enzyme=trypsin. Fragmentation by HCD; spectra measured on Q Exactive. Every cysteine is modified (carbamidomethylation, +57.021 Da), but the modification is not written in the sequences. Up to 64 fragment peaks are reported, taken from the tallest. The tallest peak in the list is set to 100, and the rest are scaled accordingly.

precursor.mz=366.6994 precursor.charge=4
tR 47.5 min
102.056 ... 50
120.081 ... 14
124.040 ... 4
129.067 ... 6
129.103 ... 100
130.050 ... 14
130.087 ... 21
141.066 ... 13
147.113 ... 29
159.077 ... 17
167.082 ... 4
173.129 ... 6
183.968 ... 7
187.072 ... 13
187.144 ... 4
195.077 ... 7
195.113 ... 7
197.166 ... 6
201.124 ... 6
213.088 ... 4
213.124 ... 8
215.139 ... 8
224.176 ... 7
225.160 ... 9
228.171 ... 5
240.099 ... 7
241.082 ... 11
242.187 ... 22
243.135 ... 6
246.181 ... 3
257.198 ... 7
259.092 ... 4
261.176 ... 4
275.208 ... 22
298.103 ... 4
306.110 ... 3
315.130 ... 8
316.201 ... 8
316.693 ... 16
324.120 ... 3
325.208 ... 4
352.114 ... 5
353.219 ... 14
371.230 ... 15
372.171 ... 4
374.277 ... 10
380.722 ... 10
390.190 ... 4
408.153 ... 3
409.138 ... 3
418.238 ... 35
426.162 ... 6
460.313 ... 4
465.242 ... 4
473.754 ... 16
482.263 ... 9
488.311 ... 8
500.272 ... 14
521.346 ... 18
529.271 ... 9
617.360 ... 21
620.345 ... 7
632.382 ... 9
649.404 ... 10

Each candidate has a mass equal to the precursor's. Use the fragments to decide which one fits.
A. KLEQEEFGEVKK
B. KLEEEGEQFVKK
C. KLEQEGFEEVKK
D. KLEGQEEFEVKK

B
b and y ions matched to peaks: 5 for A, 11 for B, 5 for C and 5 for D.

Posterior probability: 99%
Peak labels: 147.11 = y1+ | 275.21 = y2+ | 374.28 = y3+ | 521.35 = y4+ | 261.18 = y4++ | 649.40 = y5+ | 325.21 = y5++ | 418.24 = y7++ | 242.19 = b2+ | 371.23 = b3+ | 500.27 = b4+ | 129.10 = y1-H2O+ | 130.09 = y1-NH3+ | 257.20 = y2-H2O+ | 632.38 = y5-NH3+ | 316.69 = y5-NH3++ | 380.72 = y6-H2O++ | 473.75 = y8-H2O++ | 224.18 = b2-H2O+ | 225.16 = b2-NH3+ | 353.22 = b3-H2O+ | 482.26 = b4-H2O+ | 159.08 = internal EG-CO | 187.07 = internal EG | 215.14 = internal LE-CO | 228.17 = internal VK | 241.08 = internal EE-H2O | 243.14 = internal LE | 259.09 = internal EE | 315.13 = internal GEQ | 102.06 = imm. E | 120.08 = imm. F